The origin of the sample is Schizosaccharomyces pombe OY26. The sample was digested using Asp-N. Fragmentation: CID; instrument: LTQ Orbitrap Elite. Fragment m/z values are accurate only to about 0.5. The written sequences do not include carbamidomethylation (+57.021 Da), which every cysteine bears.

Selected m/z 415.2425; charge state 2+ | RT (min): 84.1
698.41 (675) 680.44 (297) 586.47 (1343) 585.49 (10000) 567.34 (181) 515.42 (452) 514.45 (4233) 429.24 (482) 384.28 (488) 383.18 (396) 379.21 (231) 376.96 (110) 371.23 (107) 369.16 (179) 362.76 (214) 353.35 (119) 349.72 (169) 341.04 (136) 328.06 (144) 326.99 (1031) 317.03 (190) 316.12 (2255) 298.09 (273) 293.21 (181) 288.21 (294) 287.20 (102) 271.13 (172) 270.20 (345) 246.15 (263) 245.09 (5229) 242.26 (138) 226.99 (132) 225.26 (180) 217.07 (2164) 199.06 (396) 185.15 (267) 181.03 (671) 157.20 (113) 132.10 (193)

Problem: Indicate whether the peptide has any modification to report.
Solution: No, none.

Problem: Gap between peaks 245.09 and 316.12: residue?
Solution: A gap of 71.03 fits alanine (A), residue mass 71.04.

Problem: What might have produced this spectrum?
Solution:
  DEALRLL - confident

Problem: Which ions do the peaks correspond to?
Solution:
mz,ion
217.07,a2
245.09,b2
288.21,a3
298.09,b3-H2O
316.12,b3
384.28,y3-NH3
429.24,b4
514.45,y4
515.42,y4 isotope
585.49,y5
586.47,y5 isotope
680.44,b6-H2O
698.41,b6

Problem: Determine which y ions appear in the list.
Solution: y4 and y5.

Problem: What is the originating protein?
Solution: Uncharacterized protein C211.03 (SPBC211.03c, Q9P7R8), residues 628 to 634; it is shared, with other genes numbering 1.